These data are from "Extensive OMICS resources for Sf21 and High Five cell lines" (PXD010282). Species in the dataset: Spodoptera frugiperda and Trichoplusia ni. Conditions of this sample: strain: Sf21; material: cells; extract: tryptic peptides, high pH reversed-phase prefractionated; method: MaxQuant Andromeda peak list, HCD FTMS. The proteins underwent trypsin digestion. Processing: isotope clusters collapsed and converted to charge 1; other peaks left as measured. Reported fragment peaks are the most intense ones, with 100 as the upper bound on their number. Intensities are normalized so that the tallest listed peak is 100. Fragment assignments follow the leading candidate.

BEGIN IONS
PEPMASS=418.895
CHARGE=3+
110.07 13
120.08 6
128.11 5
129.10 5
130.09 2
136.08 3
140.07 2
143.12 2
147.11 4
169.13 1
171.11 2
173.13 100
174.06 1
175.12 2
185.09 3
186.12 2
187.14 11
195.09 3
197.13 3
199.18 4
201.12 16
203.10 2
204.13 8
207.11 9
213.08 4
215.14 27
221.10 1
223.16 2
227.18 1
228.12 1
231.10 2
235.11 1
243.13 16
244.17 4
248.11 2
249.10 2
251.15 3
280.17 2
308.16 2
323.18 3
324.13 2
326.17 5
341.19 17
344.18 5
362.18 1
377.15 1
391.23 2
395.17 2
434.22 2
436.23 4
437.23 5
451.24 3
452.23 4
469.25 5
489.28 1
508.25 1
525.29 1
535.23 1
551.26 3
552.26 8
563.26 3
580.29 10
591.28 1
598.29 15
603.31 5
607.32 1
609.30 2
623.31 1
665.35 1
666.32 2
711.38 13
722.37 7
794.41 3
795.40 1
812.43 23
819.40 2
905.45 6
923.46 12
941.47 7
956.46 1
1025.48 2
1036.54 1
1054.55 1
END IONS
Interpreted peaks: 147.11: y1, 204.13: y2, 341.19: y3, 469.25: y4, 598.29: y5, 711.38: y6, 812.43: y7, 941.47: y8, 1054.55: y9, 201.12: b2, 129.10: y1-H2O, 130.09: y1-NH3, 186.12: y2-H2O, 323.18: y3-H2O, 451.24: y4-H2O, 452.23: y4-NH3, 580.29: y5-H2O, 794.41: y7-H2O, 795.40: y7-NH3, 923.46: y8-H2O, 1036.54: y9-H2O, 173.13: a2, 187.14: TL-CO internal, 195.09: HG internal, 197.13: TL-H2O internal, 199.18: LL-CO internal, 203.10: ET-CO internal, 215.14: TL internal, 227.18: LL internal, 231.10: ET internal, 243.13: LE internal, 326.17: LET-H2O internal, 344.18: LET internal, 377.15: EQH-H2O internal, 395.17: EQH internal, 508.25: LEQH internal, 110.07: immonium H
Leading candidate: SLLETLEQHGK (confidence 99%)
PTMs: none; Backbone bonds with an ion: 9 of 10; Order not shown by the fragments: S1-L2